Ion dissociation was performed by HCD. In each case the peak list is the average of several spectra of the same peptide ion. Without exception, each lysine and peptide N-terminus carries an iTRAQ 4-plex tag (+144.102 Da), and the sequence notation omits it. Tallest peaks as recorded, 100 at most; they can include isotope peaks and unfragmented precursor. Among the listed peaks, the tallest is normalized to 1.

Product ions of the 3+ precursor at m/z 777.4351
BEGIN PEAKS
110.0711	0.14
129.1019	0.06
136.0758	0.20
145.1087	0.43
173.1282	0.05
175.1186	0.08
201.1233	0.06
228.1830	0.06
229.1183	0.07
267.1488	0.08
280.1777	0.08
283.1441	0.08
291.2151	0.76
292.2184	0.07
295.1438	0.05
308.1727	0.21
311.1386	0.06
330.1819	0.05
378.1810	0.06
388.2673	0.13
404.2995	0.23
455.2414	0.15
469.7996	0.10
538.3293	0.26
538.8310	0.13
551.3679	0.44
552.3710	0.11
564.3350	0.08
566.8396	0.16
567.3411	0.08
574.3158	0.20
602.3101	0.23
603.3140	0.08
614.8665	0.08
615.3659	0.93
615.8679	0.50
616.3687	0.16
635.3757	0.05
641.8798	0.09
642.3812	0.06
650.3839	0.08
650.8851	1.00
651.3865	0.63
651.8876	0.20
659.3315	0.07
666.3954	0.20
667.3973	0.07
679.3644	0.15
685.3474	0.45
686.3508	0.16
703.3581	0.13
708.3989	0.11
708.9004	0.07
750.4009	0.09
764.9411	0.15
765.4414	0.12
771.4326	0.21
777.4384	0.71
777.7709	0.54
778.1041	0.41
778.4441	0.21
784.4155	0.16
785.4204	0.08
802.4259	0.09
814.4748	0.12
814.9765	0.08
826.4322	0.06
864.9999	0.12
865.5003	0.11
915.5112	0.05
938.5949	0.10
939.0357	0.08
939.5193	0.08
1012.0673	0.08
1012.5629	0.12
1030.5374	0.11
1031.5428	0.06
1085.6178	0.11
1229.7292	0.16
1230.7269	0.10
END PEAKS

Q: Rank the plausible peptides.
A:
1. YFFTVIDAPGHKDFIK | 0.99

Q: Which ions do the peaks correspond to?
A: 650.8851 [y9++], 615.3659 [y8++], 291.2151 [y1+], 777.4384 [precursor+++], 651.3865 [y9++ M+1], 777.7709 [precursor+++ M+1], 615.8679 [y8++ M+1], 685.3474 [b4-H2O+], 551.3679 [y3+], 145.1087 [intact tag], 778.1041 [precursor+++ M+2], 538.3293 [y6++], 602.3101 [b3+], 404.2995 [y2+], 308.1727 [b1+], 771.4326 [precursor-H2O+++], 778.4441 [precursor+++ M+3], 651.8876 [y9++ M+2], 136.0758 [imm Y], 666.3954 [y4+], 574.3158 [a3+], 784.4155 [b5-H2O+], 616.3687 [y8++ M+2], 686.3508 [b4-H2O+ M+1], 566.8396 [y7++], 1229.7292 [y8+], 455.2414 [b2+], 679.3644 [int(PGHKD)], 764.9411 [y11++], 110.0711 [imm H], 703.3581 [b4+], 538.8310 [y6++ M+1], 864.9999 [y13++], 814.4748 [y12++], 1012.5629 [y15++ M+1], 765.4414 [y11++ M+1], 552.3710 [y3+ M+1], 708.3989 [y10++], 865.5003 [y13++ M+1], 1030.5374 [b7+], 469.7996 [y5++], 938.5949 [y5+], 1230.7269 [y8+ M+1], 802.4259 [b5+], 641.8798 [y9-H2O++], 1012.0673 [y15++], 814.9765 [y12++ M+1], 603.3140 [b3+ M+1], 280.1777 [a1+], 567.3411 [y7++ M+1], 785.4204 [b5-H2O+ M+1], 267.1488 [int(FF-CO)], 564.3350 [int(PGHK)], 708.9004 [y10++ M+1], 292.2184 [y1+ M+1], 667.3973 [y4+ M+1], 229.1183 [int(ID)], 201.1233 [int(TV)], 642.3812 [y9-H2O++ M+1], 1031.5428 [b7+ M+1], 826.4322 [int(PGHKDF)], 173.1282 [int(TV-CO)], 915.5112 [b6+], 295.1438 [int(FF)]